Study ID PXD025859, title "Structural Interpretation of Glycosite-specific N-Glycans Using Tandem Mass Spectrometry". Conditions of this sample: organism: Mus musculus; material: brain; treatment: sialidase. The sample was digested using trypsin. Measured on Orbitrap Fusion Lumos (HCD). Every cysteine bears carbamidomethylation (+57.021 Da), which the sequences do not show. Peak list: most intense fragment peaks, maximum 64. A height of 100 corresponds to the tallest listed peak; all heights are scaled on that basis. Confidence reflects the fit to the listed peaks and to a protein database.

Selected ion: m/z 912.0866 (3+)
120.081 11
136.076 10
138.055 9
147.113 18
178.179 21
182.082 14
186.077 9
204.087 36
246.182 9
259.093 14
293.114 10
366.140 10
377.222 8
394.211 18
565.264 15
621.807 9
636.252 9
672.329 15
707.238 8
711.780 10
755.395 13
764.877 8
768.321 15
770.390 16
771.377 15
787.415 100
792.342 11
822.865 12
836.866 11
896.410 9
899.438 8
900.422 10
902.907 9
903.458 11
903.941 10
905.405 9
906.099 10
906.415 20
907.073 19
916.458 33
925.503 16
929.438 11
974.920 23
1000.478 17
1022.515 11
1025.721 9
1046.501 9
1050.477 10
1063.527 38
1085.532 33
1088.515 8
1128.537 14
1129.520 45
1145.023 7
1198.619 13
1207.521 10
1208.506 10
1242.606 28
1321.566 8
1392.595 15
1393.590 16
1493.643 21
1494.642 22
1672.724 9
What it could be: {"ADQ[Deamidated]ELM[Oxidation]TYSHDNIICGITSVSFSK at M+1": "55%", "ADQELM[Oxidation]TYSHDN[Deamidated]IICGITSVSFSK at M+1": "25%"}
Fragment ions, taking the likeliest candidate:
120.081 11 imm F
136.076 10 imm Y
138.055 9 ?
147.113 18 y1
178.179 21 ?
182.082 14 ?
186.077 9 ?
204.087 36 ?
246.182 9 ?
259.093 14 ?
293.114 10 ?
366.140 10 ?
377.222 8 ?
394.211 18 ?
565.264 15 ?
621.807 9 ?
636.252 9 ?
672.329 15 ?
707.238 8 ?
711.780 10 b12^2
755.395 13 y7
764.877 8 ?
768.321 15 b13^2
770.390 16 ?
771.377 15 ?
787.415 100 ?
792.342 11 ?
822.865 12 ?
836.866 11 ?
896.410 9 ?
899.438 8 ?
900.422 10 ?
902.907 9 ?
903.458 11 ?
903.941 10 ?
905.405 9 ?
906.099 10 ?
906.415 20 ?
907.073 19 ?
916.458 33 ?
925.503 16 y9
929.438 11 ?
974.920 23 ?
1000.478 17 ?
1022.515 11 ?
1025.721 9 ?
1046.501 9 ?
1050.477 10 ?
1063.527 38 ?
1085.532 33 y10
1088.515 8 y19^2
1128.537 14 ?
1129.520 45 ?
1145.023 7 ?
1198.619 13 y11
1207.521 10 ?
1208.506 10 ?
1242.606 28 ?
1321.566 8 ?
1392.595 15 ?
1393.590 16 ?
1493.643 21 ?
1494.642 22 ?
1672.724 9 ?